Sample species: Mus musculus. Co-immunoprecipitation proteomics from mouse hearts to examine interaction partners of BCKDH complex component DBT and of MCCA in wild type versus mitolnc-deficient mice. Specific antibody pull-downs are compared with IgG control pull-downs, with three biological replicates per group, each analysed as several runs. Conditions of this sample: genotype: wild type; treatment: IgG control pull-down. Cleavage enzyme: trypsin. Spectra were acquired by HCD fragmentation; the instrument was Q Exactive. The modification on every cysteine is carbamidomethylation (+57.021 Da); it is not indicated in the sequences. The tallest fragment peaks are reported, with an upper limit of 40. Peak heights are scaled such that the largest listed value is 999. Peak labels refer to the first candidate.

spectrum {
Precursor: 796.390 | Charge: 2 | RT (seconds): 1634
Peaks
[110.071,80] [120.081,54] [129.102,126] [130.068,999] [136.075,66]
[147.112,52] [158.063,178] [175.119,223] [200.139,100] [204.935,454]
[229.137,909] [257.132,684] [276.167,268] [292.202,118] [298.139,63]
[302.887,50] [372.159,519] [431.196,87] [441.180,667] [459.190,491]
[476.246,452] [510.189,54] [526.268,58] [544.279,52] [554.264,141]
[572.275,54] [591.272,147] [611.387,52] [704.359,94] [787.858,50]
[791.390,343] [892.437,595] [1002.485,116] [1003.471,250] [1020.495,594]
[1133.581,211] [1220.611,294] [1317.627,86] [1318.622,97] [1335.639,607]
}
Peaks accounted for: 175.119 -> y1; 276.167 -> y2; 476.246 -> y4; 591.272 -> y5; 704.359 -> y6; 791.390 -> y7; 892.437 -> y8; 1020.495 -> y9; 1133.581 -> y10; 1220.611 -> y11; 1335.639 -> y12; 158.063 -> b1; 257.132 -> b2; 372.159 -> b3; 459.190 -> b4; 572.275 -> b5; 1002.485 -> y9-H2O; 1003.471 -> y9-NH3; 1317.627 -> y12-H2O; 1318.622 -> y12-NH3; 441.180 -> b4-H2O; 554.264 -> b5-H2O; 130.068 -> a1; 229.137 -> a2; 431.196 -> a4; 544.279 -> a5
Likeliest peptide: [Delta:H(2)C(2)]-MVDSLQTSLDAETR
Reliability: 85%
Runners-up: something else (prob. 15%)
PTMs: an acetaldehyde adduct on the N-terminus
Order not fixed by the main ion series: A11-E12